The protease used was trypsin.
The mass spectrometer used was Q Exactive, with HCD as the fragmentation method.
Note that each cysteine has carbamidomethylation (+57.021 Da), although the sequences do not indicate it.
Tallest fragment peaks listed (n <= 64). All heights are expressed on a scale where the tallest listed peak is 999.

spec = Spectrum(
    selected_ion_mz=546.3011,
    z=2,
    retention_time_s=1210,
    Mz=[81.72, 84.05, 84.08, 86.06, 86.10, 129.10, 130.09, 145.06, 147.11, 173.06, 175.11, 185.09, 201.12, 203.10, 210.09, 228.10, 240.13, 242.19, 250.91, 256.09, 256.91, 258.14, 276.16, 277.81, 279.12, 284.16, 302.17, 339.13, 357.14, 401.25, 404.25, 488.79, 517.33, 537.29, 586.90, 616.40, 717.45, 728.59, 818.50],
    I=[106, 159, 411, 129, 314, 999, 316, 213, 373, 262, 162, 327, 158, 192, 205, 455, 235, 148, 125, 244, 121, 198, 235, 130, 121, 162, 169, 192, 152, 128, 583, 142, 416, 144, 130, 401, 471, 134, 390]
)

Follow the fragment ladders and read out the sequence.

The precursor appears at m/z 546.3011 with charge 2+; its neutral mass is 1090.588 Da.

y fragments, read from the C-terminus, starting with one water and one proton (19.018):
y1 147.11: +128.09 = K
y2 276.16: +129.05 = E
y3 404.25: +128.09 = K
y4 517.33: +113.08 = L/I
y5 616.40: +99.07 = V
y6 717.45: +101.05 = T
y7 818.50: +101.05 = T
MH+ - last y ion: 273.09 = maybe C(+57.02) + L/I, or S + W; order not shown

Combined: [273.09 Da]TTVLKEK. These steps give only the mass of each gap. Leu and Ile weigh the same, so both are written L.

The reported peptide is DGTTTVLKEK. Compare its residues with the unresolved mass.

DGT accounts for the 273.09 gap (calc. 273.096).
The peptide's calculated mass is 1090.587 Da.

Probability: 99%
Ions assigned: 84.05 immonium E-H2O; 84.08 immonium K-NH3; 86.10 immonium L/I; 129.10 y1-H2O; 130.09 y1-NH3; 145.06 a2; 147.11 y1; 173.06 b2; 175.11 internal-TT-CO; 185.09 internal-TT-H2O; 201.12 internal-TV; 203.10 internal-TT; 242.19 internal-LK; 256.09 b3-H2O; 258.14 y2-H2O; 276.16 y2; 284.16 internal-TTV-H2O; 302.17 internal-TTV; 357.14 b4-H2O; 404.25 y3; 488.79 y9++; 517.33 y4; 537.29 prec-H2O++; 616.40 y5; 717.45 y6; 818.50 y7